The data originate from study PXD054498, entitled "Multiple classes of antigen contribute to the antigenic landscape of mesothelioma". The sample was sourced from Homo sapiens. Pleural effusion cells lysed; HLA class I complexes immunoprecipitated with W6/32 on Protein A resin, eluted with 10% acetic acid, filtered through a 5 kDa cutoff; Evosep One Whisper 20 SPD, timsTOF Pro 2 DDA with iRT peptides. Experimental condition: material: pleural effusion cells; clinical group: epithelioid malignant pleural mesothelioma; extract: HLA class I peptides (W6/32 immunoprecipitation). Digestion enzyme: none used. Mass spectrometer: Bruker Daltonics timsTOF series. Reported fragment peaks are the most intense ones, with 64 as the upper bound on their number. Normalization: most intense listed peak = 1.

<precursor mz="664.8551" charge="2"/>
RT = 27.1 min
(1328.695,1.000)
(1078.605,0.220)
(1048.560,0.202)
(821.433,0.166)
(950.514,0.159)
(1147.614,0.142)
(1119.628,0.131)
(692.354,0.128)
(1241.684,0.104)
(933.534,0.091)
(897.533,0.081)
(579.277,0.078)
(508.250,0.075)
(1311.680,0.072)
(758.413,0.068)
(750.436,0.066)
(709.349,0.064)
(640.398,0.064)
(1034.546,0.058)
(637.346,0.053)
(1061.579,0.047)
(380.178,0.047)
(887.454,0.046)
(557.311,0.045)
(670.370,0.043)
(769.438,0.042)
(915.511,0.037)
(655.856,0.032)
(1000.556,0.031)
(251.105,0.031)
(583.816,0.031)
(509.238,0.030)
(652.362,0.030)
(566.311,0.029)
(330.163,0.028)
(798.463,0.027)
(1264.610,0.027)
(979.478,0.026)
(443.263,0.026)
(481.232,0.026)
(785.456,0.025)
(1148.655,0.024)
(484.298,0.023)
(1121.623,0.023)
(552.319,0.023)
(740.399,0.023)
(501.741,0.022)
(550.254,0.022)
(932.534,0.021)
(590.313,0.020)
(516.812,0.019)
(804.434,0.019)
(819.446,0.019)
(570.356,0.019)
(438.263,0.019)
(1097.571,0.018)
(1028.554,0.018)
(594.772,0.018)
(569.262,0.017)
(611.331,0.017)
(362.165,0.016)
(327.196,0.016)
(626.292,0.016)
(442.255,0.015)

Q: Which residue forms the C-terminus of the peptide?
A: Y (tyrosine).

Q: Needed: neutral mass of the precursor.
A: Neutral mass: 1327.696 Da; formula: (m/z − 1.00728) × 2.

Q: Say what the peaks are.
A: 251.105: b2; 362.165: b3-NH3; 508.250: b4; 579.277: b5; 637.346: y5; 655.856: parent-H2O²⁺; 692.354: b6; 750.436: y6; 804.434: y7-NH3; 915.511: b8-H2O; 933.534: b8; 950.514: y8; 1048.560: b9; 1061.579: y9-NH3; 1078.605: y9; 1119.628: a10; 1147.614: b10; 1241.684: y10; 1328.695: parent

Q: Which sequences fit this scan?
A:
  SYKEALKLDVY [high]